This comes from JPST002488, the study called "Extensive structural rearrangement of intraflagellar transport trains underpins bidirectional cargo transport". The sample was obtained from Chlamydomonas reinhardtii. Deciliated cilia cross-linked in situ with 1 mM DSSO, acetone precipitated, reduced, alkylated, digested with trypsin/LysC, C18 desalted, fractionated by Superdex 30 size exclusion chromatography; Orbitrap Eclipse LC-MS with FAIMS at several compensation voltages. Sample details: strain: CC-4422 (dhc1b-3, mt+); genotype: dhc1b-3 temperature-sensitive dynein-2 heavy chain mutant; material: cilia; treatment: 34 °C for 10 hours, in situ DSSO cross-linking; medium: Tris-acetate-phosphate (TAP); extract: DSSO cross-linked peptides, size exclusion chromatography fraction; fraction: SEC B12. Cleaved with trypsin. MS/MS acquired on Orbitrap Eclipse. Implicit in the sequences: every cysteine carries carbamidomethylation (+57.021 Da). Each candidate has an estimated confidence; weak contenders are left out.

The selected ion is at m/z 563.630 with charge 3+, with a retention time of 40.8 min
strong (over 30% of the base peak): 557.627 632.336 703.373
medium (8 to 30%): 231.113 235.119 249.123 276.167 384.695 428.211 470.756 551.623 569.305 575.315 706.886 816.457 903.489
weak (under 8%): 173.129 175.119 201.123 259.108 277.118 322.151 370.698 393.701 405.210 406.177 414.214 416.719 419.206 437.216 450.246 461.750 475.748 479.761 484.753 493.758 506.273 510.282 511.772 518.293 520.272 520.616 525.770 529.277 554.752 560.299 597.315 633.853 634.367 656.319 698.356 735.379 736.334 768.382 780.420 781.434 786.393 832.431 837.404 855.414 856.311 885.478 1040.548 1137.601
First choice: EFFKPHSLAGGLETR
Confidence: 0.99
Lower-ranked matches: none in contention
PTMs: none; Molecular formula: C77H117N21O22; Monoisotopic mass: 1687.8682 Da; Cleavages seen: 13 of 14; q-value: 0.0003; Protein match: Calponin-homology (CH) domain-containing protein (CHLRE_17g704300v5, A0A2K3CP55); Location: 52-66; Neutral mass: 1687.868 Da; Order not fixed by the main ion series: F3-K4
Peak identities: 173.129 -> internal SL-28; 175.119 -> y1; 201.123 -> internal SL; 235.119 -> internal PH; 249.123 -> a2; 259.108 -> b2-18; 276.167 -> y2; 277.118 -> b2; 322.151 -> internal PHS; 384.695 -> b6-18^2+; 393.701 -> b6^2+; 405.210 -> y3; 406.177 -> b3-18; 428.211 -> b7-18^2+; 437.216 -> b7^2+; 450.246 -> internal KPHS; 484.753 -> b8-18^2+; 493.758 -> b8^2+; 506.273 -> internal PHSLA; 510.282 -> internal FKPH; 511.772 -> y10-18^2+; 518.293 -> y4; 520.272 -> b9-18^2+; 520.616 -> y14^3+; 529.277 -> b9^2+; 557.627 -> prec-18^3+; 560.299 -> y11-18^2+; 569.305 -> y11^2+; 575.315 -> y5; 632.336 -> y6; 698.356 -> b13-18^2+; 703.373 -> y7; 706.886 -> y13^2+; 768.382 -> b6-18; 780.420 -> y14^2+; 786.393 -> b6; 816.457 -> y8; 855.414 -> b7-18; 885.478 -> y9-18; 903.489 -> y9; 1040.548 -> y10; 1137.601 -> y11